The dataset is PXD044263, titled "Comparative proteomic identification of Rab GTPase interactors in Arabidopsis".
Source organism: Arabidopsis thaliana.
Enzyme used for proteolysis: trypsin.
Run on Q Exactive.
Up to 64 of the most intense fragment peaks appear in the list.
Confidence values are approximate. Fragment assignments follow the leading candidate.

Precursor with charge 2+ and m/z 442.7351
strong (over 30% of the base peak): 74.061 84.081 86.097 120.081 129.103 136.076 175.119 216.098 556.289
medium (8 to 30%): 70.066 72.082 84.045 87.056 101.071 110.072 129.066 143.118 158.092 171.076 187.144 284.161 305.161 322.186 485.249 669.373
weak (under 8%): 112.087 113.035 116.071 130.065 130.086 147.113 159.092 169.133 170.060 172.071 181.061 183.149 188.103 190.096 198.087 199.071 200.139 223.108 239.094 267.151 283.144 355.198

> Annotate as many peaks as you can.
175.119 → y1+ +R
322.186 → y2+ +F
485.249 → y3+ +Y
556.289 → y4+ +A
669.373 → y5+ +L
216.098 → b2+ +TN
158.092 → y1-NH3+
305.161 → y2-NH3+
198.087 → b2-H2O+
199.071 → b2-NH3+
74.061 → a1+
188.103 → a2+
86.097 → imm. L/I
87.056 → imm. N
112.087 → imm. R-NH3
120.081 → imm. F
136.076 → imm. Y

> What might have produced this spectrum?
TNLAYFR
Confidence in the match: 99%

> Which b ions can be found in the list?
b2.